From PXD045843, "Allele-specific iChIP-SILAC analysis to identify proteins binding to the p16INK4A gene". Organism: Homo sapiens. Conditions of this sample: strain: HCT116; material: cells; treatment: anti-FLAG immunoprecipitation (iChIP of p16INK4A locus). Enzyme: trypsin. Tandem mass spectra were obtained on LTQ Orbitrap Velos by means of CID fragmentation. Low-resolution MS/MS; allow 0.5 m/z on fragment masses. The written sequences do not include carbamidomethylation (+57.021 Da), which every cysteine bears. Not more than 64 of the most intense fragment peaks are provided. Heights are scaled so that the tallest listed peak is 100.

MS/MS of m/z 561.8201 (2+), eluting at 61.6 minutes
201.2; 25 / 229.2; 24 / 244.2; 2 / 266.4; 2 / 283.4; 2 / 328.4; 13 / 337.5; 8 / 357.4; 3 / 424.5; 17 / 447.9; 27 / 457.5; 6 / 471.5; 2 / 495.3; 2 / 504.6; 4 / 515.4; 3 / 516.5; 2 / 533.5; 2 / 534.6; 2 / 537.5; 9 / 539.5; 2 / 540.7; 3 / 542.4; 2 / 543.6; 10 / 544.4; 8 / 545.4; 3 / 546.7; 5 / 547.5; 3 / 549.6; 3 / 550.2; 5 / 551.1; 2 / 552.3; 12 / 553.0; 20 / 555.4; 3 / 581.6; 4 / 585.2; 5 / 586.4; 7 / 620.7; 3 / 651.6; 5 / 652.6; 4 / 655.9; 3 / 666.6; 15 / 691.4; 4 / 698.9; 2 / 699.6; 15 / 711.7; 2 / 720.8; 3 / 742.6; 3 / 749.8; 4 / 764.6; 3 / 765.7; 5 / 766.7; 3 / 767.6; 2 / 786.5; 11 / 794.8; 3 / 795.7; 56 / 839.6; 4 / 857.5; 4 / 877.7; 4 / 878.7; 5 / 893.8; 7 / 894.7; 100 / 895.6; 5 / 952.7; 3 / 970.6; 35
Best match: DIVEELSALK[Label:13C(6)]
Posterior probability: 0.99
Modified residues: a heavy SILAC label on K10
Elemental formula: C43[13C]6H85N11O18
Monoisotopic mass: 1121.6275 Da
Precursor mass error: -1.7 ppm
Source protein: Proliferation marker protein Ki-67 (MKI67, P46013)
Organism: Homo sapiens
Precursor neutral mass: 1121.626 Da
Order not fixed by the main ion series: D1-I2
What each peak is: a2+ = 201.2, b2+ = 229.2, y2+ = 266.4, b3+ = 328.4, y3+ = 337.5, y4+ = 424.5, y8++ = 447.9, b4+ = 457.5, y5+ = 537.5, precursor-H2O++ = 553.0, b5+ = 586.4, y6+ = 666.6, b6+ = 699.6, b7+ = 786.5, y7+ = 795.7, b8-H2O+ = 839.6, b8+ = 857.5, y8-NH3+ = 877.7, y8+ = 894.7, y8+ 13C = 895.6, b9-H2O+ = 952.7, b9+ = 970.6